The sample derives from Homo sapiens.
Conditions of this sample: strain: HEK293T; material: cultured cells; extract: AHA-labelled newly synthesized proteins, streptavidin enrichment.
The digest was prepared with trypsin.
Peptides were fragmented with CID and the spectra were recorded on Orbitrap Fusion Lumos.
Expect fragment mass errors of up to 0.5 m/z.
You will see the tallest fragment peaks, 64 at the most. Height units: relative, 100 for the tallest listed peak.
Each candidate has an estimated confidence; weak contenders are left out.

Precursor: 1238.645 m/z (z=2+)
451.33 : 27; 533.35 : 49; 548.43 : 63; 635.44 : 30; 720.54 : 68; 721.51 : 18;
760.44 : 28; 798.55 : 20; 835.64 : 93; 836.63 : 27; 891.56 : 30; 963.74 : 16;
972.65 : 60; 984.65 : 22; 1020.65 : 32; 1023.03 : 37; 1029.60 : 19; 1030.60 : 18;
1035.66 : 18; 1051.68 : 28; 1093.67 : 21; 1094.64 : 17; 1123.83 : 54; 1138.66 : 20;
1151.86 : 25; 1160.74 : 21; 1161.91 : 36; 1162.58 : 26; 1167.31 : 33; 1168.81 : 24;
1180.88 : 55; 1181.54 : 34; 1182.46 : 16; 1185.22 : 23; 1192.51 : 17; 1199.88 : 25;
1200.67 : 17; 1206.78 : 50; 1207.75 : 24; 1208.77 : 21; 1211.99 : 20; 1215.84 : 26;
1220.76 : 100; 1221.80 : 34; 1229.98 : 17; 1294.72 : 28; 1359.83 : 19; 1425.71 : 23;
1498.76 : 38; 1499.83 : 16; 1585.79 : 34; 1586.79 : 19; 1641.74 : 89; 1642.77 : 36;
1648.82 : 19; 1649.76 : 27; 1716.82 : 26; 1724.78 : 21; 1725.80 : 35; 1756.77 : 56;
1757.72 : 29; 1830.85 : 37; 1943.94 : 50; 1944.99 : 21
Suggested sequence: [TMTpro]-IDINMSGFNETDDLK[TMTpro]R
Estimated probability: 90%
Theoretical neutral mass: 2475.2925 Da; Explained intensity: 45%; Bond coverage: 10 of 15; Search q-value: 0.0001; Protein: Plastin-3 (PLS3, P13797); Species: Homo sapiens; Order not fixed by the main ion series: I1-D2, N9-E10, T11-D12, L14-R16
Annotation: 533.35 -> b2 | 720.54 -> y3 | 760.44 -> b4 | 835.64 -> y4 | 836.63 -> y4 isotope | 891.56 -> b5 | 972.65 -> y14^2 | 1035.66 -> b7 | 1051.68 -> y6 | 1162.58 -> y7-H2O | 1294.72 -> y8 | 1425.71 -> b10 | 1498.76 -> y10 | 1499.83 -> y10 isotope | 1585.79 -> y11 | 1586.79 -> y11 isotope | 1641.74 -> b12 | 1642.77 -> b12 isotope | 1716.82 -> y12 | 1756.77 -> b13 | 1757.72 -> b13 isotope | 1830.85 -> y13 | 1943.94 -> y14 | 1944.99 -> y14 isotope